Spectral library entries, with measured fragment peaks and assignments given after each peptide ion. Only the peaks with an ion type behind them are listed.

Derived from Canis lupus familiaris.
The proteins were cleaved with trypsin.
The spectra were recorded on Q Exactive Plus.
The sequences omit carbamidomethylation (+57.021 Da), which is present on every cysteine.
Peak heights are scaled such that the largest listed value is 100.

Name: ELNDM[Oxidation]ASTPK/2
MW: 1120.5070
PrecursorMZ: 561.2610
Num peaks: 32
84.081 34 Imm-K-NH3
86.097 62 Imm-L/I
87.056 18 Imm-N
88.040 14 Imm-D
101.108 6 Imm-K
102.055 24 a1
147.113 50 y1
171.112 5 TP-CO internal
199.108 8 TP internal
202.082 5 ND-CO internal
215.139 100 a2
219.079 5 M[Oxidation]A internal
225.124 18 b2-H2O
228.135 5 LN internal
230.077 7 ND internal
243.133 13 b2
244.165 91 y2
263.069 5 DM[Oxidation] internal
339.166 12 b3-H2O
345.213 40 y3
377.112 10 NDM[Oxidation] internal
432.247 14 y4
448.147 4 NDM[Oxidation]A internal
454.193 16 b4-H2O
503.284 21 y5
586.317 9 y6-CH4SO
601.230 8 b5-H2O
650.324 9 y6
701.347 11 y7-CH4SO
765.339 9 y7
815.392 17 y8-CH4SO
879.390 15 y8
Certainty: almost certain